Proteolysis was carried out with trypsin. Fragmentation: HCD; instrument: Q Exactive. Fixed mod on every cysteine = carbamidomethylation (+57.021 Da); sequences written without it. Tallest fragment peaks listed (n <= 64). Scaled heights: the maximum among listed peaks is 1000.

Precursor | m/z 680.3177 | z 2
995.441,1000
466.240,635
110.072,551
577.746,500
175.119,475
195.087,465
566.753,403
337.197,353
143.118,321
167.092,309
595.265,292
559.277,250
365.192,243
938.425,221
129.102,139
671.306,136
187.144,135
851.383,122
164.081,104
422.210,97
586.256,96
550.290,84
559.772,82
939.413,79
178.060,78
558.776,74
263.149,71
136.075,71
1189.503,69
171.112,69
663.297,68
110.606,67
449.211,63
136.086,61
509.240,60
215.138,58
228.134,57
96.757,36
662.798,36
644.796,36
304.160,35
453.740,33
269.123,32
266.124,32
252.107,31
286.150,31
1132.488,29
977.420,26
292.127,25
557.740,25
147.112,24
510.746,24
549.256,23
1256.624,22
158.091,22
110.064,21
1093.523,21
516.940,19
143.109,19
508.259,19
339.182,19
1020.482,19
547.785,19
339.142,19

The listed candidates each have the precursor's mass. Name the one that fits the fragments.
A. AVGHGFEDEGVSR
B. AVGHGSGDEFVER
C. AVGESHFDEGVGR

Answer: B, AVGHGSGDEFVER.

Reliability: 0.99
Assignments: [(175.119, "y1"), (304.160, "y2"), (550.290, "y4"), (851.383, "y7"), (938.425, "y8"), (995.441, "y9"), (1132.488, "y10"), (566.753, "y10²⁺"), (1189.503, "y11"), (595.265, "y11²⁺"), (644.796, "y12²⁺"), (171.112, "b2"), (228.134, "b3"), (365.192, "b4"), (422.210, "b5"), (509.240, "b6"), (158.091, "y1-NH3"), (286.150, "y2-H2O"), (977.420, "y9-H2O"), (557.740, "y10-H2O²⁺"), (586.256, "y11-H2O²⁺"), (143.118, "a2"), (337.197, "a4"), (671.306, "prec-H2O²⁺"), (167.092, "internal GH-CO"), (195.087, "internal GH"), (252.107, "internal GHG"), (339.142, "internal GHGS"), (110.072, "H immonium")]